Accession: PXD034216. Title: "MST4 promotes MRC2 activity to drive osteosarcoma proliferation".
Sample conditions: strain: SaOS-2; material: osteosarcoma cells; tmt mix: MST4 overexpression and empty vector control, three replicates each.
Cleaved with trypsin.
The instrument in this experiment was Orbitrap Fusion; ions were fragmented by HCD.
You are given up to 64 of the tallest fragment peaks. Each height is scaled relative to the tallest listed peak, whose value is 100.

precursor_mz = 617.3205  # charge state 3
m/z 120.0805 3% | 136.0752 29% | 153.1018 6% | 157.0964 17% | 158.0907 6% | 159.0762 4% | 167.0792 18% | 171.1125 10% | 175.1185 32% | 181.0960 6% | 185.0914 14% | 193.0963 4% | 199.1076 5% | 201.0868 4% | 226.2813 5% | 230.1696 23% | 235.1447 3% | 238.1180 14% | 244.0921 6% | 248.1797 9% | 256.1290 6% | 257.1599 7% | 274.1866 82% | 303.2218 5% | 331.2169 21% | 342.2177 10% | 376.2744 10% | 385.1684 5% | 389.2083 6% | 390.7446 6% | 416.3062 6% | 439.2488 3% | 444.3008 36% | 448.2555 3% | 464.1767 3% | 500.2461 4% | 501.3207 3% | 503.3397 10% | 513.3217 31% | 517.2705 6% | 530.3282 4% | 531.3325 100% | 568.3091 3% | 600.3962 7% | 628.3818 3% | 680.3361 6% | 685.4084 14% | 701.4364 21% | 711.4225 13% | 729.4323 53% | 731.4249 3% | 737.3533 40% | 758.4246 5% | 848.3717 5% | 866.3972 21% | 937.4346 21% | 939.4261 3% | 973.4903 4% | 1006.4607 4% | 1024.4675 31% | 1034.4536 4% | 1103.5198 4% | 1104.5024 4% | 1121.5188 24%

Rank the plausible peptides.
{"[TMT6plex]-TLSPTPSAEGYQDVR": 0.99}

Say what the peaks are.
175.1185 [y1]; 274.1866 [y2]; 517.2705 [y4]; 680.3361 [y5]; 737.3533 [y6]; 866.3972 [y7]; 937.4346 [y8]; 1024.4675 [y9]; 1121.5188 [y10]; 331.2169 [b1]; 444.3008 [b2]; 531.3325 [b3]; 628.3818 [b4]; 729.4323 [b5]; 158.0907 [y1-NH3]; 257.1599 [y2-NH3]; 500.2461 [y4-NH3]; 1006.4607 [y9-H2O]; 1104.5024 [y10-NH3]; 513.3217 [b3-H2O]; 711.4225 [b5-H2O]; 303.2218 [a1]; 416.3062 [a2]; 503.3397 [a3]; 701.4364 [a5]; 157.0964 [int(SP-CO)]; 159.0762 [int(SA)]; 167.0792 [int(SP-H2O)]; 171.1125 [int(PT-CO)]; 181.0960 [int(PT-H2O)]; 185.0914 [int(SP)]; 199.1076 [int(PT)]; 201.0868 [int(AE)]; 238.1180 [int(PSA-H2O)]; 244.0921 [int(QD)]; 256.1290 [int(PSA)]; 385.1684 [int(PSAE)]; 464.1767 [int(GYQD)]; 136.0752 [Y immonium]; 230.1696 [intact tag]

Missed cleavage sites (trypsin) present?
Zero.

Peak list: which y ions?
y1, y2, y4, y5, y6, y7, y8, y9 and y10.